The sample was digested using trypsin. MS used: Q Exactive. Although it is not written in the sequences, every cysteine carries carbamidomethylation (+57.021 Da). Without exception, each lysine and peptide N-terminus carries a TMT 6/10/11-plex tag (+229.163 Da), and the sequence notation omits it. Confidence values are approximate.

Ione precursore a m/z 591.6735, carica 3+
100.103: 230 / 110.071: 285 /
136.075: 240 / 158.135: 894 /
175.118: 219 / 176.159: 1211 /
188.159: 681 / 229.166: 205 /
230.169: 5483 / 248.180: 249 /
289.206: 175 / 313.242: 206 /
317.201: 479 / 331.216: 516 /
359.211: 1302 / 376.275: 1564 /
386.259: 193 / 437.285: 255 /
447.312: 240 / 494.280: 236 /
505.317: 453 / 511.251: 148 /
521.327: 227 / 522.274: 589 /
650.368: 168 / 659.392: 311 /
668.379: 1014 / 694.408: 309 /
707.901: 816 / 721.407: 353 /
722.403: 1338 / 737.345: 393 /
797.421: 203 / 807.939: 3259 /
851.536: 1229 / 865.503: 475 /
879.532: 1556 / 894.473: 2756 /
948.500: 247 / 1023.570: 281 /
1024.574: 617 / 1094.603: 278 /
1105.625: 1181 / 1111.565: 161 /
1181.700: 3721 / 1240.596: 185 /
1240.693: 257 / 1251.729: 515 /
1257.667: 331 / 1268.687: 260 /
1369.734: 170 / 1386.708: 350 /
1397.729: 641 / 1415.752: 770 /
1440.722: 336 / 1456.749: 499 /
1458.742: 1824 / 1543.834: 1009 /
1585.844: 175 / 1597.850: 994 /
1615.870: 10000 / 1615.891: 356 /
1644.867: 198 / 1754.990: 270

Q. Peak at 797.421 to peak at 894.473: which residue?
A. It works out to 97.052, which fits proline (P) (residue mass 97.053).

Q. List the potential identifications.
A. EYKPEYEK (very strong, 99%)

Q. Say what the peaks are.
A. 136.075 (immonium Y), 230.169 (intact tag), 331.216 (a1), 359.211 (b1), 376.275 (y1), 494.280 (a2), 505.317 (y2), 522.274 (b2), 650.368 (y3-18), 668.379 (y3), 707.901 (y7^2), 797.421 (y4), 851.536 (a3), 879.532 (b3), 894.473 (y5), 1105.625 (b5), 1240.693 (a6), 1251.729 (y6), 1268.687 (b6), 1369.734 (a7), 1397.729 (b7)